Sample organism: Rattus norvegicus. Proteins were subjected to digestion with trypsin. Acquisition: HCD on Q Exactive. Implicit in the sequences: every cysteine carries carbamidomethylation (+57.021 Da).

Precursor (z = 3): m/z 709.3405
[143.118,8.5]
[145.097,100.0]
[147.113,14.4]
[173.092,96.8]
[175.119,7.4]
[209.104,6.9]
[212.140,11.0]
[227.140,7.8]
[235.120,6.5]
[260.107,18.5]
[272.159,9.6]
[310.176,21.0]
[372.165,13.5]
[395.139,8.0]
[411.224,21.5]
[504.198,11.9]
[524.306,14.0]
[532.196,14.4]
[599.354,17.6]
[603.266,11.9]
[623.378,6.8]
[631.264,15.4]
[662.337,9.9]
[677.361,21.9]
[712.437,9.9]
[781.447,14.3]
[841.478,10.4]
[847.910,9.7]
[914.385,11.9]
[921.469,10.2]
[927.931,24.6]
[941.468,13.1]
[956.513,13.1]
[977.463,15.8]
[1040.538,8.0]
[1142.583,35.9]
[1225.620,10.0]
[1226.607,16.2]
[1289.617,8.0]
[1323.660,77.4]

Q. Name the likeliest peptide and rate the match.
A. TAVCYAHPGEVCASVLTYK
Probability correct: 0.99

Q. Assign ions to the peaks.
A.
a2	145.097
y1	147.113
b2	173.092
AH internal	209.104
HP internal	235.120
VC internal	260.107
b3	272.159
y2	310.176
YAH internal	372.165
CYA internal	395.139
y3	411.224
y4	524.306
CYAH internal	532.196
y5	623.378
y12++	662.337
y7	781.447
y15++	847.910
y16++	927.931
y8	941.468
y17++	977.463
y9	1040.538
y11	1226.607
y12	1323.660
Looks chimeric with: KM(ox)WDELPEVVR [z=2] - y1 175.119, y5 599.354, y6 712.437, y7 841.478, y9 1142.583, y10 1289.617